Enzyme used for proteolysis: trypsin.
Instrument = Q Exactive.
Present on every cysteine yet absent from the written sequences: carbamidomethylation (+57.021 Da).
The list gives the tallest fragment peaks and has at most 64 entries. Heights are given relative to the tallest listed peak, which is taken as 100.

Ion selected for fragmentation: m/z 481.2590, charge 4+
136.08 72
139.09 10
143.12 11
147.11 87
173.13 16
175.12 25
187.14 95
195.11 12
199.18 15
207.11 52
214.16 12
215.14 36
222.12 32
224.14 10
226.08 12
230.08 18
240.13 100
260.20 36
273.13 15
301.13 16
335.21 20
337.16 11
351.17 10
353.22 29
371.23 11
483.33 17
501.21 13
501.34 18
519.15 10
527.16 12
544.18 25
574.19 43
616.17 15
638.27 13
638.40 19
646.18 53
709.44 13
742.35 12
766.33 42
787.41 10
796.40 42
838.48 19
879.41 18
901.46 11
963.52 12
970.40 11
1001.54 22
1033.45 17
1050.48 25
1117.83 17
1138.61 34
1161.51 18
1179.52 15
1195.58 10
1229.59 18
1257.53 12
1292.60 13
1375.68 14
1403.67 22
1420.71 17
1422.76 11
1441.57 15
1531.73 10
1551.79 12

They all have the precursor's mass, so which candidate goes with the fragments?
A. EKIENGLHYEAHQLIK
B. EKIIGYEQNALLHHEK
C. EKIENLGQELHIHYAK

A, EKIENGLHYEAHQLIK. b and y ion matches: 12 for A, 4 for B and 5 for C.

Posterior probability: 99%
Peak identities:
* 147.11 = y1
* 260.20 = y2
* 187.14 = y3++
* 501.34 = y4
* 638.40 = y5
* 709.44 = y6
* 838.48 = y7
* 1001.54 = y8
* 1138.61 = y9
* 1422.76 = y12
* 1551.79 = y13
* 371.23 = b3
* 483.33 = y4-H2O
* 240.13 = b2-H2O
* 353.22 = b3-H2O
* 1195.58 = b10-H2O
* 1403.67 = b12-H2O
* 1531.73 = b13-H2O
* 273.13 = internal HY-CO
* 301.13 = internal HY
* 337.16 = internal AHQ
* 501.21 = internal HYEA
* 136.08 = immonium Y